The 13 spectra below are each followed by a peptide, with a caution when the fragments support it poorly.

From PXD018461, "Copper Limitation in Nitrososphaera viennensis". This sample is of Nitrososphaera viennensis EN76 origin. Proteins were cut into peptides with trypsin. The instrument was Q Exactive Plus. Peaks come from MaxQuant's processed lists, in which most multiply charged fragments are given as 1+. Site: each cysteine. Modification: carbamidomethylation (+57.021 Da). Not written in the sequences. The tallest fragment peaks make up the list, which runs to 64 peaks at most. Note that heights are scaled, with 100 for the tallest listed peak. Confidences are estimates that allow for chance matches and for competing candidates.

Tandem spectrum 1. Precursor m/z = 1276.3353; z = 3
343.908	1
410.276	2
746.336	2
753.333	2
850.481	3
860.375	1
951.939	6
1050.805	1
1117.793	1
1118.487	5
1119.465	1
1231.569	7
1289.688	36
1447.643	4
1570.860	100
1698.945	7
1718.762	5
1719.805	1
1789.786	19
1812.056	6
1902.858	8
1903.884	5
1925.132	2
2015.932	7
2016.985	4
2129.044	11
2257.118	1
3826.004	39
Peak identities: 410.276 is int IKPA; 746.336 is b6; 850.481 is y7; 951.939 is b17++; 1118.487 is b9; 1231.569 is b10; 1289.688 is y11; 1447.643 is b12; 1570.860 is y14; 1698.945 is y15; 1718.762 is b15; 1789.786 is b16; 1812.056 is y16; 1902.858 is b17; 1925.132 is y17; 2015.932 is b18; 2129.044 is b19; 2257.118 is b20
Potential peptides:
  ESMREIEQDISEGVDAIIIKPAIPNLDLIYQASR: good, 90%

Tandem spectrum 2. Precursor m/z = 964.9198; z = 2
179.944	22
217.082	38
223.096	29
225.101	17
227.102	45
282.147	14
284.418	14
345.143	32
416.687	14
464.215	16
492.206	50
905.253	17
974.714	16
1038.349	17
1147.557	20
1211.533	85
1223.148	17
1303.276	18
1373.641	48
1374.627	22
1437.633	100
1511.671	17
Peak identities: 217.082 is b2; 227.102 is int PE; 345.143 is b4; 464.215 is a5; 492.206 is b5; 1211.533 is y10; 1373.641 is y12-CH4SO; 1437.633 is y12
Potential peptides:
  TDAGFPEPYM[Oxidation]QNNDVSK: good, 90%

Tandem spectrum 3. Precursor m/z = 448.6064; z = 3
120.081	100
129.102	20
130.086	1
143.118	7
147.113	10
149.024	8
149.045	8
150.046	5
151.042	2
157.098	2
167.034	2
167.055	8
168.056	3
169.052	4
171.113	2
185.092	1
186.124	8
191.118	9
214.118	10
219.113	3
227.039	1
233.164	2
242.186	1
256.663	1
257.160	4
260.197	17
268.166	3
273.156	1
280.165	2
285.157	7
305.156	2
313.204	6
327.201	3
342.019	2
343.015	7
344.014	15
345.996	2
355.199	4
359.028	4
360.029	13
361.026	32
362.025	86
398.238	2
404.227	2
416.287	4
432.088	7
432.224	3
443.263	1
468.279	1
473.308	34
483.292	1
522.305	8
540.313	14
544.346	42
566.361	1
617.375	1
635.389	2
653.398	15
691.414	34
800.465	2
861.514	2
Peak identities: 120.081 is immonium F; 129.102 is y1-H2O; 130.086 is y1-NH3; 143.118 is int LG-CO; 147.113 is y1; 157.098 is int GV; 171.113 is int LG; 185.092 is int SP; 186.124 is b2; 191.118 is int FA-CO; 214.118 is int GGV; 219.113 is int FA; 242.186 is y2-H2O; 260.197 is y2; 268.166 is int PLG; 273.156 is b3; 285.157 is int AGGV; 327.201 is b7++; 355.199 is int SPLG; 416.287 is y4; 473.308 is y5; 483.292 is b5; 522.305 is b6-H2O; 540.313 is b6; 544.346 is y6; 635.389 is b7-H2O; 653.398 is b7; 691.414 is y7; 800.465 is b8; 861.514 is y9
Potential peptides:
  GKSPLGLFAGGVLK: firm, 99%

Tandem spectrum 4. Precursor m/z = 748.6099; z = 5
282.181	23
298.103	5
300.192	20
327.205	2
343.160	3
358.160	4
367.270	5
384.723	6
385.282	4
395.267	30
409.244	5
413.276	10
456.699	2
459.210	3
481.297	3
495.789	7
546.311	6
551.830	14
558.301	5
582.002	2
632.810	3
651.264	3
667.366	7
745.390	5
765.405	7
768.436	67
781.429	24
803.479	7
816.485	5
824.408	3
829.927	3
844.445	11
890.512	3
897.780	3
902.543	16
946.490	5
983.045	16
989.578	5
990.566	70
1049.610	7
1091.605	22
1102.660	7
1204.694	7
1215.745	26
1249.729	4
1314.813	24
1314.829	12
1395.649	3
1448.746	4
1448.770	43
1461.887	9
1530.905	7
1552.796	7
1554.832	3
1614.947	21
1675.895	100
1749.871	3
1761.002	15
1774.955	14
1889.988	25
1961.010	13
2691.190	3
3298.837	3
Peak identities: 282.181 is b3-H2O; 300.192 is b3; 327.205 is int VNL; 343.160 is int NLD; 358.160 is int LDE; 385.282 is a4; 395.267 is b4-H2O; 409.244 is y3; 413.276 is b4; 459.210 is int DELT; 495.789 is y8++; 546.311 is y9++; 551.830 is b10++; 667.366 is y11++; 745.390 is int PKVQEY; 765.405 is y6; 781.429 is y13++; 816.485 is b15-H2O++; 829.927 is y14-NH3++; 983.045 is b18++; 989.578 is b9; 990.566 is y8; 1091.605 is y9; 1102.660 is b10; 1204.694 is y10; 1215.745 is b11; 1314.813 is b12; 1448.770 is y12; 1461.887 is b13; 1530.905 is b14-H2O; 1675.895 is y14; 1761.002 is b16-H2O; 1774.955 is y15; 1889.988 is y16; 1961.010 is y17
Potential peptides:
  LVSIPVKDHILVFSTEADVNLDELTPKVQEYVK: firm, 99%

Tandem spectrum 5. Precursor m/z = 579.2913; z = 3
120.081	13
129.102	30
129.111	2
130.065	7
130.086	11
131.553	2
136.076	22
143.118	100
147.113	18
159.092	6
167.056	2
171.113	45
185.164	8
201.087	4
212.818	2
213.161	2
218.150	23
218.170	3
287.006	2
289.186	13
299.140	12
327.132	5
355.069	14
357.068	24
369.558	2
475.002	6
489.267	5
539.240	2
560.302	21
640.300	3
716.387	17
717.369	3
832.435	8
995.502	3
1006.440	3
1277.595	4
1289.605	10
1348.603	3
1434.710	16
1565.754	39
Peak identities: 120.081 is immonium F; 129.102 is y1-H2O; 130.086 is y1-NH3; 143.118 is a2; 147.113 is y1; 159.092 is immonium W; 171.113 is b2; 201.087 is int AE; 218.150 is y2; 289.186 is y3; 489.267 is y5; 560.302 is y6; 716.387 is y8; 1434.710 is y13; 1565.754 is y14
Potential peptides:
  AVMNDRFWGVAAEAAK: firm, 99%

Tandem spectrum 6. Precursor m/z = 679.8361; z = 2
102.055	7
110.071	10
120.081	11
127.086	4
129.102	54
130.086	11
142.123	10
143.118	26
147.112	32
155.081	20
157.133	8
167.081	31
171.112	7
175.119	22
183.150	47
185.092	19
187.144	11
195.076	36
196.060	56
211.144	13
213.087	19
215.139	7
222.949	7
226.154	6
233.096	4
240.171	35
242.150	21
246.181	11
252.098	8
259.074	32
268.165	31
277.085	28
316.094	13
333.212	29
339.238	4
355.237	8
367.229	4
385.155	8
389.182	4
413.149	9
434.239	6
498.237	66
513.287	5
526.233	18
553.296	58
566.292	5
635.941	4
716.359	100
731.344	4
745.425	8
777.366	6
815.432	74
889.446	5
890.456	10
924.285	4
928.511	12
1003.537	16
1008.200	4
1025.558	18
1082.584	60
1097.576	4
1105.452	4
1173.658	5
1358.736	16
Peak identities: 102.055 is a1; 127.086 is int GP-CO; 129.102 is y1-H2O; 130.086 is y1-NH3; 147.112 is y1; 155.081 is int GP; 183.150 is int PI-CO; 211.144 is int PI; 213.087 is b2-CH4SO; 246.181 is y2; 259.074 is b2-H2O; 268.165 is int GPI; 277.085 is b2; 316.094 is b3-H2O; 333.212 is y3; 413.149 is b4-H2O; 513.287 is y9++; 526.233 is b5-H2O; 553.296 is y5; 716.359 is y6; 815.432 is y7; 928.511 is y8; 1025.558 is y9; 1082.584 is y10
Potential peptides:
  EM[Oxidation]GPIVYGYSVK: firm, 99%

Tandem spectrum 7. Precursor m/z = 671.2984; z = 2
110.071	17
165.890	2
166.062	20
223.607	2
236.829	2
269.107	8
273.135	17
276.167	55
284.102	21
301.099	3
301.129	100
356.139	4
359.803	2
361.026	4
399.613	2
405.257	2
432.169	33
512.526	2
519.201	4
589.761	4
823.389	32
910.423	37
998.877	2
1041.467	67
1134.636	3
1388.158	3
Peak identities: 110.071 is immonium H; 269.107 is int HM; 273.135 is a2; 276.167 is y2; 301.129 is b2; 356.139 is int HMS; 432.169 is b3; 519.201 is b4; 589.761 is y10++; 823.389 is y7; 910.423 is y8; 1041.467 is y9
Potential peptides:
  YHMSPFSTDTR: firm, 99%

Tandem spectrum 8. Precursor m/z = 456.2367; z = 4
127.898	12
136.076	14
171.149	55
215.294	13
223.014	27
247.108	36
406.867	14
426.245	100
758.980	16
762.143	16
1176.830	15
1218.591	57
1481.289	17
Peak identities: 136.076 is immonium Y; 406.867 is y10+++; 426.245 is y7++; 1218.591 is y10
Potential peptides:
  EYIVVHDDPTRPQPR: tentative, 60%

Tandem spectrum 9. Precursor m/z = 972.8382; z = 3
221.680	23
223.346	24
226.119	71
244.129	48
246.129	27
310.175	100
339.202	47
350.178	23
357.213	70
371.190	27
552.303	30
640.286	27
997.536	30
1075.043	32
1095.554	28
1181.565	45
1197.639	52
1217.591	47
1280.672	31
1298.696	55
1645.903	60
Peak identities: 226.119 is b2-H2O; 244.129 is b2; 310.175 is y2; 339.202 is b3-H2O; 357.213 is b3; 371.190 is int LQE; 552.303 is y4; 997.536 is y8; 1095.554 is y19++; 1197.639 is y10; 1298.696 is y11; 1645.903 is y14
Potential peptides:
  DKLQELESAQEPLHTTVINAFELYK: good, 90%

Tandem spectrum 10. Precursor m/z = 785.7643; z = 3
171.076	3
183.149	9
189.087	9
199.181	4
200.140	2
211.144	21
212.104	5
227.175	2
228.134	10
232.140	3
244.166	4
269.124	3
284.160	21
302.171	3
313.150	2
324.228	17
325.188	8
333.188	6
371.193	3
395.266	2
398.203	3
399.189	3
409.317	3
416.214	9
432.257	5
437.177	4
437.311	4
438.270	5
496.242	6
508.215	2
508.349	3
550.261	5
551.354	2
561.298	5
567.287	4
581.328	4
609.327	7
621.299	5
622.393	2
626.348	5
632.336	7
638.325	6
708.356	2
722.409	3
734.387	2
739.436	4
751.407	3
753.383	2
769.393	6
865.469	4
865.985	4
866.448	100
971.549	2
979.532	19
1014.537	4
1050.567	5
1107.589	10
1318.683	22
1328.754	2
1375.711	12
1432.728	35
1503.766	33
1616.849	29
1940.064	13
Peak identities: 171.076 is b2-H2O; 183.149 is int PL-CO; 189.087 is b2; 199.181 is int LI-CO; 200.140 is int LN-CO; 211.144 is int PL; 212.104 is int NP; 227.175 is int LI; 228.134 is int LN; 232.140 is y2; 269.124 is int GPN; 284.160 is b3-H2O; 302.171 is b3; 324.228 is int PLI; 325.188 is int LNP; 333.188 is y3; 398.203 is b4-H2O; 399.189 is b4-NH3; 416.214 is b4; 432.257 is y4; 437.311 is int PLII; 438.270 is int LNPL; 496.242 is b5-NH3; 508.349 is int PLIIA; 561.298 is y5; 609.327 is b6-NH3; 626.348 is b6; 632.336 is y6; 708.356 is y15-NH3++; 722.409 is b7-NH3; 739.436 is b7; 769.393 is y7; 865.469 is y18++; 866.448 is y8; 979.532 is y9; 1050.567 is y10; 1107.589 is y11; 1318.683 is y13; 1375.711 is y14; 1432.728 is y15; 1503.766 is y16; 1616.849 is y17; 1940.064 is y20
Potential peptides:
  STLNPLIIAGGPNGALPHAEVTGR: firm, 99%

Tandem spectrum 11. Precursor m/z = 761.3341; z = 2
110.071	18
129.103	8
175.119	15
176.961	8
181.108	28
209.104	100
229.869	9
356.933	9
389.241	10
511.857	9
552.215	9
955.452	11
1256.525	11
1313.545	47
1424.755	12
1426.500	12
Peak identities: 110.071 is immonium H; 175.119 is y1; 181.108 is a2; 209.104 is b2; 955.452 is y8; 1256.525 is y10; 1313.545 is y11
Potential peptides:
  AHGDWFNGSNFNR: good, 90%

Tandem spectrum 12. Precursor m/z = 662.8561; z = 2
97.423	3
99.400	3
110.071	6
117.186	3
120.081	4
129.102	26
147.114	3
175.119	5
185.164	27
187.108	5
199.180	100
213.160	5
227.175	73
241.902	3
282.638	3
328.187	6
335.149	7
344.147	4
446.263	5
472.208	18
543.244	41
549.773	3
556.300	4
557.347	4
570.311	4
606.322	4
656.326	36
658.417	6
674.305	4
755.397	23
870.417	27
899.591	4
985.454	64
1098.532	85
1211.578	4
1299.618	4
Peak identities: 110.071 is immonium H; 175.119 is y1; 185.164 is int VL-CO; 199.180 is a2; 213.160 is int VL; 227.175 is b2; 328.187 is int DVL; 335.149 is y2; 344.147 is int IDD; 472.208 is y3; 543.244 is y4; 549.773 is y9++; 570.311 is b5; 656.326 is y5; 755.397 is y6; 870.417 is y7; 985.454 is y8; 1098.532 is y9
Potential peptides:
  ILIDDVLAHCR: firm, 99%

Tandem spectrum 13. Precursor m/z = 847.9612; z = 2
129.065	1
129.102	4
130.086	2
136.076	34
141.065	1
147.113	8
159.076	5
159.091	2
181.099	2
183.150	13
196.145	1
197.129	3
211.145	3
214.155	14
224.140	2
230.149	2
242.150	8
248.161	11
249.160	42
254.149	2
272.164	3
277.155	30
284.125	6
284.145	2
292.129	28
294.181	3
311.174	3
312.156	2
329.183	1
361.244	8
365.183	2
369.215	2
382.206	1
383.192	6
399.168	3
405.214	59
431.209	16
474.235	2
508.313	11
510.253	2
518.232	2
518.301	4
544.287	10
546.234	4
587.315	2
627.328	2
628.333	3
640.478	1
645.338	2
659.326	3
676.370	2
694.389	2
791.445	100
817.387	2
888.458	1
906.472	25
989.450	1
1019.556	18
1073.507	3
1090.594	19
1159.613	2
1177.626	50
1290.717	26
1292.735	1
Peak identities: 129.102 is y1-H2O; 130.086 is y1-NH3; 136.076 is immonium Y; 141.065 is int SA-H2O; 147.113 is y1; 159.076 is int SA; 159.091 is immonium W; 214.155 is int QL-CO; 230.149 is y2-H2O; 242.150 is int QL; 248.161 is y2; 249.160 is a2; 277.155 is b2; 292.129 is int YQ; 311.174 is int QLS-H2O; 329.183 is int QLS; 361.244 is y3; 399.168 is int DPW; 405.214 is b3; 431.209 is int PWF; 508.313 is y4; 518.301 is b4; 546.234 is int DPWF; 587.315 is b5-H2O; 645.338 is int PWFLT; 676.370 is b6; 694.389 is y5; 791.445 is y6; 888.458 is y7-H2O; 906.472 is y7; 1019.556 is y8; 1090.594 is y9; 1159.613 is y10-H2O; 1177.626 is y10; 1290.717 is y11
Potential peptides:
  IYQLSAIDPWFLTK: firm, 99%